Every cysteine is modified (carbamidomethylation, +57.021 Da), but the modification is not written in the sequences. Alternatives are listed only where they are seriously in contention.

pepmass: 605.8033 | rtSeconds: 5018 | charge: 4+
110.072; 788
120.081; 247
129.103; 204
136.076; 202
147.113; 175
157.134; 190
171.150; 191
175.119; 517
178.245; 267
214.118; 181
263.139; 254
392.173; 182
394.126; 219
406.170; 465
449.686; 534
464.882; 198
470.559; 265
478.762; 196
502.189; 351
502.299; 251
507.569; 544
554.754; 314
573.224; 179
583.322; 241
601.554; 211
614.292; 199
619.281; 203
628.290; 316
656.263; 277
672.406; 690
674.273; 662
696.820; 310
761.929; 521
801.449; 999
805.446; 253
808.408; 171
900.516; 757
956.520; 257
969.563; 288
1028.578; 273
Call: RDDDATHSPLFHQVEGLLVDR
Confidence: 99%
Not ruled out: none in contention
Molecular formula: C104H162N32O35
Precursor error: -1.6 ppm
Matched intensity: 75%
Bonds covered: 13 of 20
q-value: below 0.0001
Residues the ladder does not order: R1-D4, P9-L10, G16-L17, L18-D20
Marked peaks:
y7	801.449
imm H	110.072
y8	900.516
y6	672.406
b6	674.273
b13 3+	507.569
b8 2+	449.686
y13 2+	761.929
y1	175.119
b7 2+	406.170
b4	502.189
b11 2+	628.290
b10 2+	554.754
b12 2+	696.820
b6-H2O	656.263
y9	1028.578
y14 2+	805.446
y4	502.299
imm F	120.081
y10 2+	583.322
precursor-NH3 4+	601.554
b11-H2O 2+	619.281
b12 3+	464.882
b5	573.224

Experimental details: The sample was sourced from Moorella thermoacetica ATCC 39073. The digestion used trypsin. Instrument used: Orbitrap Fusion Lumos. Fragmentation used: HCD.